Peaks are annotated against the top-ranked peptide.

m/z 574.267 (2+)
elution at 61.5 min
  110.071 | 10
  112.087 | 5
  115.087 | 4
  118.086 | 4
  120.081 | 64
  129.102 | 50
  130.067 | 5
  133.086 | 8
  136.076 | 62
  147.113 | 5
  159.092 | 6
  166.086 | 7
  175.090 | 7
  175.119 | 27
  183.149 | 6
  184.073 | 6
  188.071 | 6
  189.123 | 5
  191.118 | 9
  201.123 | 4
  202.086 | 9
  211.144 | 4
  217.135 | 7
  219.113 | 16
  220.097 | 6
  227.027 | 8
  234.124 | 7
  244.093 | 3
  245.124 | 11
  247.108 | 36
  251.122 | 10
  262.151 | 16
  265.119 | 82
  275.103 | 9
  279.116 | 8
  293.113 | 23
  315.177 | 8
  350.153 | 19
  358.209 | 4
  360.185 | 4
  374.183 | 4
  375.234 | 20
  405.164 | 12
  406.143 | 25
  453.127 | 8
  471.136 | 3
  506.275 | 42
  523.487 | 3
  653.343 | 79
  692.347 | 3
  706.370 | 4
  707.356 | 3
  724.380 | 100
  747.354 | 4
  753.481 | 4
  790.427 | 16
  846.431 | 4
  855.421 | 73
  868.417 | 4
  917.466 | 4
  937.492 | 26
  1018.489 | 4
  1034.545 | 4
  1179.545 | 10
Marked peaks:
mz,ion
175.12,y1
262.15,y2
375.23,y3
506.28,y4
653.34,y5
724.38,y6
855.42,y7
1018.49,y8
293.11,b2
245.12,y2-NH3
358.21,y3-NH3
706.37,y6-H2O
707.36,y6-NH3
275.10,b2-H2O
406.14,b3-H2O
265.12,a2
191.12,int(AF-CO)
201.12,int(IS)
219.11,int(AF)
251.12,int(FM-CO)
279.12,int(FM)
350.15,int(MAF)
112.09,immonium R-NH3
120.08,immonium F
136.08,immonium Y
Peptide call: EYMAFMISR
Estimated confidence: 0.99
Could also be: none
PTMs: none | Elemental formula: C51H78N12O14S2 | Calculated monoisotopic mass: 1146.5202 Da | Protein match: Spectrin alpha chain, non-erythrocytic 1 (SPTAN1, Q13813) | Position in protein: 2390-2398 | Order not fixed by the main ion series: none

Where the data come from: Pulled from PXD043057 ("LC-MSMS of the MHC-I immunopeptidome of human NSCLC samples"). Species: Homo sapiens. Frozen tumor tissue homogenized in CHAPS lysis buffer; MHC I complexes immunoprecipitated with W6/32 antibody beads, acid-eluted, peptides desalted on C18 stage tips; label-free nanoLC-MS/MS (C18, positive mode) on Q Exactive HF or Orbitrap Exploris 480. Sample details: material: lung tumor tissue; clinical group: non-small cell lung carcinoma; extract: MHC class I immunoprecipitation (W6/32), eluted peptides. Sample preparation did not include digestion with a protease.